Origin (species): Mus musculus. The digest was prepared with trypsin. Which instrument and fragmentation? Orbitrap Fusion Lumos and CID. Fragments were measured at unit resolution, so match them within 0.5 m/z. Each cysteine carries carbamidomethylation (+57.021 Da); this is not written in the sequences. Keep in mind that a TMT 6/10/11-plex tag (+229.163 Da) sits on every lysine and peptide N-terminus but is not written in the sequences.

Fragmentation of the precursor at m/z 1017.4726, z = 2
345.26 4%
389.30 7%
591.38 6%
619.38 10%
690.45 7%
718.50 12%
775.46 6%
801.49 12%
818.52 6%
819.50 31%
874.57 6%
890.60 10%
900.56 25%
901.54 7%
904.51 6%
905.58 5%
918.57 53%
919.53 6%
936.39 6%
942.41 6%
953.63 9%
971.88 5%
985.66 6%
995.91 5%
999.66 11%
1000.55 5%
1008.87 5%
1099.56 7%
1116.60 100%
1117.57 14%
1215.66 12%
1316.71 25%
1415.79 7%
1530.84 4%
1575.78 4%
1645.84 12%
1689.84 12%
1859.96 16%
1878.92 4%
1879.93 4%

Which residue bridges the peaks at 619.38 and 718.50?
A difference of 99.12 is observed; it matches valine (V), residue mass 99.07.

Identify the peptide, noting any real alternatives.
DNCVTVPNSGQEDVDR - 0.99

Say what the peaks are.
b1 345.26; y3 389.30; a3 591.38; b3 619.38; a4 690.45; b4 718.50; b5-H2O 801.49; y7 818.52; b5 819.50; a6 890.60; b6-H2O 900.56; b6 918.57; b6 M+1 919.53; y10-NH3 1099.56; y10 1116.60; y10 M+1 1117.57; y11 1215.66; y12 1316.71; y13 1415.79; b12 1530.84; y14 1575.78; b13 1645.84; y15 1689.84; b15 1859.96